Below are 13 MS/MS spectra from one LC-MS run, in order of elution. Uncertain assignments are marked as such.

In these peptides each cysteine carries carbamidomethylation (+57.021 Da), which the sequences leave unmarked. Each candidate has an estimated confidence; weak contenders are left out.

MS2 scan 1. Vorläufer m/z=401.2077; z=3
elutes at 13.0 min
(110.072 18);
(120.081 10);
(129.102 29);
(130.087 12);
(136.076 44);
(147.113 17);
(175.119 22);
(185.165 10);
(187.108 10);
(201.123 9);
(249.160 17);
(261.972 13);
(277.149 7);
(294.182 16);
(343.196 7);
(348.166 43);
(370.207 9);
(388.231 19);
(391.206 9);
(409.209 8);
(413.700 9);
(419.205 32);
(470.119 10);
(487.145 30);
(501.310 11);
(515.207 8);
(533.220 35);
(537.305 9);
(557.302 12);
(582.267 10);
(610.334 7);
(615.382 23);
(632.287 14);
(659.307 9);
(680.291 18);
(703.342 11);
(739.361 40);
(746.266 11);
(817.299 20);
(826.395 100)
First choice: YLVSSDKDFK
Chance of being right: 0.99
Bonds covered: 6 of 9
Fragment matches:
147.113	y1
294.182	y2
409.209	y3
537.305	y4
739.361	y6
826.395	y7
413.700	y7++
129.102	y1-H2O
130.087	y1-NH3
249.160	a2
120.081	Imm-F
136.076	Imm-Y

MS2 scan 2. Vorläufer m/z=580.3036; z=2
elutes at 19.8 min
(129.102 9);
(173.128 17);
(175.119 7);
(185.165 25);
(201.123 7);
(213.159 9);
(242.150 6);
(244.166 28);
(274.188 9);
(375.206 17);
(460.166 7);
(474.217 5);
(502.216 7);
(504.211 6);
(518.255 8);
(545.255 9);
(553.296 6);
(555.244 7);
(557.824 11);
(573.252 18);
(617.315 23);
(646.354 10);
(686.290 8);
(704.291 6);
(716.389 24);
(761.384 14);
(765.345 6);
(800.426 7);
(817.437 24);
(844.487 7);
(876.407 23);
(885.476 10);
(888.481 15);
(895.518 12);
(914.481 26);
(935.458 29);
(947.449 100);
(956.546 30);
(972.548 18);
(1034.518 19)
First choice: VIADDTGIMPK
Chance of being right: 0.99
Bonds covered: 6 of 10
Fragment matches:
244.166	y2
375.206	y3
646.354	y6
761.384	y7
876.407	y8
947.449	y9
213.159	b2
129.102	y1-H2O
185.165	a2

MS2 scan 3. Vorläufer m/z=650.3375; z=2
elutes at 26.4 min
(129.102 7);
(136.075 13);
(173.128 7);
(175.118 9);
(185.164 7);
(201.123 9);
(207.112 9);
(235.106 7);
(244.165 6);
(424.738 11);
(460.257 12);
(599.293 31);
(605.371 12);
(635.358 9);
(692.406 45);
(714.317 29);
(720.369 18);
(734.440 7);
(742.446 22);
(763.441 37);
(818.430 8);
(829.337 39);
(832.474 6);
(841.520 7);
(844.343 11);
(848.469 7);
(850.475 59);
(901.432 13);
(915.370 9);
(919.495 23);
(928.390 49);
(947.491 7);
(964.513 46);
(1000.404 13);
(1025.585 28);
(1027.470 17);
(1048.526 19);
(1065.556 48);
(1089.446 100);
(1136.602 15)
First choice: YATNSASAVLFR
Chance of being right: 0.99
Bonds covered: 8 of 11
Fragment matches:
175.118	y1
605.371	y5
692.406	y6
763.441	y7
850.475	y8
964.513	y9
1065.556	y10
1136.602	y11
235.106	b2
832.474	y8-H2O
947.491	y9-NH3
1048.526	y10-NH3
207.112	a2
136.075	Imm-Y

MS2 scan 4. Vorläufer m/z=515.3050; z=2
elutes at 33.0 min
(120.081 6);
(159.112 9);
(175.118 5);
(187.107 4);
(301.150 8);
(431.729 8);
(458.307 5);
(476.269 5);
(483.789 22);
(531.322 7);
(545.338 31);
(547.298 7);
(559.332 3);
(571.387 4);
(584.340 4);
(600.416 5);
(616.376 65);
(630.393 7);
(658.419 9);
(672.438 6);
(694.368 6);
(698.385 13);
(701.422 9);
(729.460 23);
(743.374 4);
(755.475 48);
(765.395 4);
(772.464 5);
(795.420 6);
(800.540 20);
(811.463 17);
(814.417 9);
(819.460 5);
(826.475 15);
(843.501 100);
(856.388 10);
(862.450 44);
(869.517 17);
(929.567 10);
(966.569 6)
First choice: SVNLASLVAR
Chance of being right: 0.99
Bonds covered: 6 of 9
Fragment matches:
175.118	y1
458.307	y4
545.338	y5
616.376	y6
729.460	y7
843.501	y8
187.107	b2
301.150	b3
826.475	y8-NH3
159.112	a2

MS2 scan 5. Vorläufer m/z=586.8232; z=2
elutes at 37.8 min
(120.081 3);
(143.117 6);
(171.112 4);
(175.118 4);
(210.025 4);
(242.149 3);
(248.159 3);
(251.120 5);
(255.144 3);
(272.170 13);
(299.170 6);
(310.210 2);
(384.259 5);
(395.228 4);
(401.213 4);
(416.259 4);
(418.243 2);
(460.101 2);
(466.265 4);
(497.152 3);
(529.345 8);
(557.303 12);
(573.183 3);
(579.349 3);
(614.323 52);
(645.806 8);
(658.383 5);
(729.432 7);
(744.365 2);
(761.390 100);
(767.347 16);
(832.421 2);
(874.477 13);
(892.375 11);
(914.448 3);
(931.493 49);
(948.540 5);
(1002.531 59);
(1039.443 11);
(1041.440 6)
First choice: GIAGLFGGVEPR
Chance of being right: 0.99
Bonds covered: 9 of 11
Fragment matches:
175.118	y1
272.170	y2
401.213	y3
557.303	y5
614.323	y6
761.390	y7
874.477	y8
931.493	y9
1002.531	y10
171.112	b2
242.149	b3
299.170	b4
255.144	y2-NH3
744.365	y7-NH3
143.117	a2
120.081	Imm-F

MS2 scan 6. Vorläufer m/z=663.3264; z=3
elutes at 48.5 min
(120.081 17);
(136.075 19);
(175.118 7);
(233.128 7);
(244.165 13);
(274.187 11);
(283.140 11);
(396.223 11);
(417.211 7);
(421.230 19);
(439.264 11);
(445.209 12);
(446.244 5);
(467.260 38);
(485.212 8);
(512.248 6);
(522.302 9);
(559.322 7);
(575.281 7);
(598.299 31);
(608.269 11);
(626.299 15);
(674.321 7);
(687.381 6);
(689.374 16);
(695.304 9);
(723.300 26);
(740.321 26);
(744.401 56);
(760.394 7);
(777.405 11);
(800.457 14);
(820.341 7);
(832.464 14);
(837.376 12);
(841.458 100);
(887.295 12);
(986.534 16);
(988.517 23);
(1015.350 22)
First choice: EGLYYNPYFPGGAIAMPK
Chance of being right: 0.99
Bonds covered: 9 of 17
Fragment matches:
244.165	y2
446.244	y4
559.322	y5
687.381	y7
744.401	y8
841.458	y9
421.230	y9++
988.517	y10
740.321	b6
837.376	b7
445.209	b4-H2O
608.269	b5-H2O
723.300	b6-NH3
820.341	b7-NH3
283.140	PGGA internal
396.223	PGGAI internal
467.260	PGGAIA internal
120.081	Imm-F
136.075	Imm-Y

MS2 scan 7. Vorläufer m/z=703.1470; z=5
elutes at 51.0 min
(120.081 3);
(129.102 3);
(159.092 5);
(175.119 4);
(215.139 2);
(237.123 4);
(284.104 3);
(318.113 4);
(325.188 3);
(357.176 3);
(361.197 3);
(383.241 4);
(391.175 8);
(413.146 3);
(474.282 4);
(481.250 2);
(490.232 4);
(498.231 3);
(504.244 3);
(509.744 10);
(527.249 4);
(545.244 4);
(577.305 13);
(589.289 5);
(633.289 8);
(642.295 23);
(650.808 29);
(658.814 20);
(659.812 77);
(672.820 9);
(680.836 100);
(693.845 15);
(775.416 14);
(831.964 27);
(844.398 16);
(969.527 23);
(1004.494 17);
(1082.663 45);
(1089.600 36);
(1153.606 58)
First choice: WNEIMADIEAGKFGDKDYFKPLVDAIHNM(ox)K
Chance of being right: 0.60
Fragment matches:
545.244	y4
844.398	y7
1153.606	y10
577.305	y10++
129.102	y1-H2O
481.250	y4-CH4SO
1089.600	y10-CH4SO
284.104	b2-NH3
413.146	b3-NH3
120.081	Imm-F
159.092	Imm-W

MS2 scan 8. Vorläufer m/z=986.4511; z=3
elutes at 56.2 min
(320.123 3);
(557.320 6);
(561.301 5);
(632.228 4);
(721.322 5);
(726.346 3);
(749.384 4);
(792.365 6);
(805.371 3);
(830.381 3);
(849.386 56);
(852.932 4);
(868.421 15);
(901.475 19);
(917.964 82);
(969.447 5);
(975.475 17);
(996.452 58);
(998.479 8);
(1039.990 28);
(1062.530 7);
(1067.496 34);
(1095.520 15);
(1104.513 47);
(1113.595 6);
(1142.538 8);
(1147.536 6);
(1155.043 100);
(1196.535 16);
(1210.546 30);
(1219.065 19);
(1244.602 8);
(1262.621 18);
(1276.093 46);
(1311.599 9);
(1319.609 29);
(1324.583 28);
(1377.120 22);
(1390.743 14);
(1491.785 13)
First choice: GFDSNQTEEDVRAALQEAFGACGEVTR
Chance of being right: 0.99
Bonds covered: 18 of 26
Fragment matches:
561.301	y5
721.322	y6
792.365	y7
849.386	y8
996.452	y9
1067.496	y10
1196.535	y11
1324.583	y12
868.421	y16++
917.964	y17++
975.475	y18++
1039.990	y19++
1104.513	y20++
1155.043	y21++
1219.065	y22++
1276.093	y23++
1319.609	y24++
1377.120	y25++
320.123	b3
1095.520	y20-H2O++
1210.546	y22-NH3++
632.228	b6-NH3

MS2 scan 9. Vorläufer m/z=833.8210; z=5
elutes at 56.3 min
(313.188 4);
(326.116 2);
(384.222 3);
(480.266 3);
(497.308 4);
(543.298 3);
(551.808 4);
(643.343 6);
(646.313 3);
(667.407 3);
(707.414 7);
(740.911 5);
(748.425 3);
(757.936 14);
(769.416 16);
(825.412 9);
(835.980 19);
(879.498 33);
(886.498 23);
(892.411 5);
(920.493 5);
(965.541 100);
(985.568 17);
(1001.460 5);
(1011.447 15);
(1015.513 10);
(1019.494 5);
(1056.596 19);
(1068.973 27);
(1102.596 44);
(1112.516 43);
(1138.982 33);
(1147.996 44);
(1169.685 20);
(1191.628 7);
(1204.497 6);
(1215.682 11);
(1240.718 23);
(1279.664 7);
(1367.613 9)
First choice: ADFAQLVM(ox)DYNRHESEVDSALSGVTVVLHPVPLESAPR
Chance of being right: 0.90
Bonds covered: 14 of 37
Fragment matches:
769.416	y7
965.541	y9
1102.596	y10
551.808	y10++
1215.682	y11
707.414	y13++
757.936	y14++
835.980	y16++
879.498	y17++
748.425	y22+++
646.313	b6
892.411	b8
1011.447	b17++
1068.973	b18++
1147.996	b20++
543.298	y10-NH3++
1138.982	b20-H2O++
1367.613	b25-H2O++
Likely interfering peptide: IAQLALAVPVAEFVPK, 2+, precursor 833.50. Ions: b3 313.188, b5 497.308, y8 886.498, y9 985.568, y11 1169.685, y12 1240.718

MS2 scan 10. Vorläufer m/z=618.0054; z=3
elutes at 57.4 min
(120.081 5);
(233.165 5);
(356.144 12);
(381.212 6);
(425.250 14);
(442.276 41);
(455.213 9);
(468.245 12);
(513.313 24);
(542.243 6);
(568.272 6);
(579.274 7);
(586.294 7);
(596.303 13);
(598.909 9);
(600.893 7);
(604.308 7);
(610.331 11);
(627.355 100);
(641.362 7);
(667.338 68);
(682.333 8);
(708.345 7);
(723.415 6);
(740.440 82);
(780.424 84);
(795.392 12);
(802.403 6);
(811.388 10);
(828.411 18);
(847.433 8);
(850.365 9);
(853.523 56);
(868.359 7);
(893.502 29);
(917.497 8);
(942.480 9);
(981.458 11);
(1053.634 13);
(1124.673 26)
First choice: GESPEEVASILLNAPGLR
Chance of being right: 0.90
Bonds covered: 7 of 17
Fragment matches:
442.276	y4
513.313	y5
627.355	y6
740.440	y7
853.523	y8
1053.634	y10
1124.673	y11
425.250	y4-NH3
610.331	y6-NH3
723.415	y7-NH3
868.359	b9-H2O
981.458	b10-H2O
356.144	PEE internal
455.213	PEEV internal

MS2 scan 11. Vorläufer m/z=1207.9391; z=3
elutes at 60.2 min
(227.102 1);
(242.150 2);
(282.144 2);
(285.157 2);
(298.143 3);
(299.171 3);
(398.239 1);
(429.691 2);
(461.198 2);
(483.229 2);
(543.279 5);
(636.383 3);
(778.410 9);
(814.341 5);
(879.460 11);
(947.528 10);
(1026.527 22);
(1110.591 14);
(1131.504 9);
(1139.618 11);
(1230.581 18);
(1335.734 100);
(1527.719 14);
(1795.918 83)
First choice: ASLEASEKGEEVPEAPTTPDFTPVLFTGLFQSAR
Chance of being right: 0.90
Bonds covered: 9 of 33
Fragment matches:
778.410	y7
879.460	y8
1026.527	y9
1139.618	y10
1335.734	y12
1795.918	y16
1131.504	b11
1230.581	b12
1527.719	b15
227.102	PE internal
461.198	TPDF internal

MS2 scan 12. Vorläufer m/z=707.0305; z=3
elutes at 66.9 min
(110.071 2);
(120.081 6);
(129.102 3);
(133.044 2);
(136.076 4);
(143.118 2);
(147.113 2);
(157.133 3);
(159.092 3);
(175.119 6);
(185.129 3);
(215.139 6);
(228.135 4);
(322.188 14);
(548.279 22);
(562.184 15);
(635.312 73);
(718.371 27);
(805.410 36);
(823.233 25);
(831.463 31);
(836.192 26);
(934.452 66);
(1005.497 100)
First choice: ELCTILEAALAEVASPEFR
Chance of being right: 0.90
Bonds covered: 7 of 18
Fragment matches:
175.119	y1
322.188	y2
548.279	y4
635.312	y5
805.410	y7
934.452	y8
1005.497	y9
215.139	a2
157.133	AL-CO internal
185.129	AL internal
120.081	Imm-F
133.044	Imm-C(cam)

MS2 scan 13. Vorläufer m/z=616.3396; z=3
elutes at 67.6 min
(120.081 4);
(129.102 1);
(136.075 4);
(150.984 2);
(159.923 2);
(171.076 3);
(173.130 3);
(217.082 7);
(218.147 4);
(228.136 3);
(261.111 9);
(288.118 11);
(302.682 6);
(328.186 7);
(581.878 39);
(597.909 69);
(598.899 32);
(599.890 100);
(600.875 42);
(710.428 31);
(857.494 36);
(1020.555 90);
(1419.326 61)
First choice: TDALVDLVYFTLAHLR
Chance of being right: 0.90
Bonds covered: 5 of 15
Fragment matches:
710.428	y6
857.494	y7
1020.555	y8
217.082	b2
288.118	b3
328.186	LVD internal
120.081	Imm-F
136.075	Imm-Y

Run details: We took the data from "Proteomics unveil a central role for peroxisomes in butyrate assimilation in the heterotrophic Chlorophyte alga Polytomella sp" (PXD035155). The sample was prepared from Polytomella sp. SAG 198.80. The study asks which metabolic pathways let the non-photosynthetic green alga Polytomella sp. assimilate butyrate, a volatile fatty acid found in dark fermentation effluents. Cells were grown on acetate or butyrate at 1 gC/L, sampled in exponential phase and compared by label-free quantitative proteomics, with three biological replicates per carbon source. Total cell proteins stacked in 12% SDS-PAGE, in-gel trypsin digestion; nanoLC-MS/MS on Ultimate 3000 RSLCnano with C18 column (80 min gradient) and Q Exactive HF; label-free MS1 quantification. Experimental condition: strain: SAG 198.80; material: cells; medium: HBP medium with butyrate (1 gC/L); time: exponential growth phase. Protease: trypsin. Measurements were performed with Q Exactive HF as the instrument.